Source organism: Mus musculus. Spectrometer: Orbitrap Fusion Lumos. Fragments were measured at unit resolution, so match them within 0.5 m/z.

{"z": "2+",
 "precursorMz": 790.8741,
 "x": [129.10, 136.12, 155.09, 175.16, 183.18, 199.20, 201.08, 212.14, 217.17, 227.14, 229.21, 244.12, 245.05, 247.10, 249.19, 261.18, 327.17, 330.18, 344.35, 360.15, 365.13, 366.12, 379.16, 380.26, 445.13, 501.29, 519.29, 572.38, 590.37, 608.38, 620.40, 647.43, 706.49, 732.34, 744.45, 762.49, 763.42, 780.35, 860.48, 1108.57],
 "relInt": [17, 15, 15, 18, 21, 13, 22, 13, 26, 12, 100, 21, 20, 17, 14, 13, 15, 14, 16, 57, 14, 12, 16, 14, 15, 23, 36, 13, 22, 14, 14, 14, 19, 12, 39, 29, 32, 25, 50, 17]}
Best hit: IDMIFTPGPPST(+79.97)PK
Probability correct: 0.80
Lower-ranked matches: IDMIFTPGPPS(+79.97)TPK, 0.20
Protein: Potassium voltage-gated channel subfamily KQT member 3 (Kcnq3, Q8K3F6)
Protein positions: 569-582
Precursor neutral mass: 1579.734 Da
Annotated peaks (best match): 129.10 is y1-H2O, 201.08 is a2, 212.14 is b2-NH3, 227.14 is y2-NH3, 229.21 is b2, 244.12 is y2, 360.15 is b3, 608.38 is y6-H3PO4, 620.40 is b5, 706.49 is y6, 762.49 is y8-H3PO4, 763.42 is y7, 860.48 is y8, 1108.57 is y10